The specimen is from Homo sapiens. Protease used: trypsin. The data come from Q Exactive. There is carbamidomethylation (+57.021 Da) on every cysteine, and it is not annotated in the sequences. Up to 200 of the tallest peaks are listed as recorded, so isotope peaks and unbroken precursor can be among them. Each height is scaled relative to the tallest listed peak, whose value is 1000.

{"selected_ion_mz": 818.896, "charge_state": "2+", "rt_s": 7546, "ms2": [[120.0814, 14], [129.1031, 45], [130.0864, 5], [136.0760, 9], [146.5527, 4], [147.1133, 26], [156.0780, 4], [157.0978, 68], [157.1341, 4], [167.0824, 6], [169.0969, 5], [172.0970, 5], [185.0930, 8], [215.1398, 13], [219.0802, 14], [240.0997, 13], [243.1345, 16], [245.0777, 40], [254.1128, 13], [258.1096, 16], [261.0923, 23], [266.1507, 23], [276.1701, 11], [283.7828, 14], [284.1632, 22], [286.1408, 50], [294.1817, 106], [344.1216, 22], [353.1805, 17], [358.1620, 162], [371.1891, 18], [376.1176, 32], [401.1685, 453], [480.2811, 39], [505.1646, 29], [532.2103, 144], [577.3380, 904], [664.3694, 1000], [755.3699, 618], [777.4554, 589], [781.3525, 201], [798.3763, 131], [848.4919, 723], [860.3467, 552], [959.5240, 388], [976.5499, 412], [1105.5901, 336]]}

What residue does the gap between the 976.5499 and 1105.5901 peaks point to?
Delta = 129.0402; match: glutamate (E) (residue mass 129.0426).

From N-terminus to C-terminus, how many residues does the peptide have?
It contains 14 residues.

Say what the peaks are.
ion	m/z
immonium F	120.0814
a(1)	129.1031
y(1)-NH3	130.0864
y(1)	147.1133
b(1)	157.0978
internal SP-H2O	167.0824
internal SP	185.0930
internal EQ-H2O	240.0997
internal ED	245.0777
internal EQ	258.1096
internal ME	261.0923
internal PSV-H2O	266.1507
y(2)-H2O	276.1701
internal PSV	284.1632
b(2)	286.1408
y(2)	294.1817
internal EDM	376.1176
b(3)	401.1685
y(4)	480.2811
internal EDME	505.1646
b(4)	532.2103
y(5)	577.3380
y(6)	664.3694
y(7)	777.4554
y(8)	848.4919
b(7)	860.3467
y(9)-NH3	959.5240
y(9)	976.5499
y(10)	1105.5901

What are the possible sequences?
{"(+43.01)-LEDMEQALSPSVFK": 0.90}

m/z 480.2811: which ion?
Peak m/z 480.2811 -> y(4): the last 4 residues (SVFK), charge 1+.

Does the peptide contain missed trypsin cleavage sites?
No missed cleavages.

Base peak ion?
The signal at m/z 664.3694 corresponds to y(6), namely the last 6 residues (SPSVFK), charge 1+.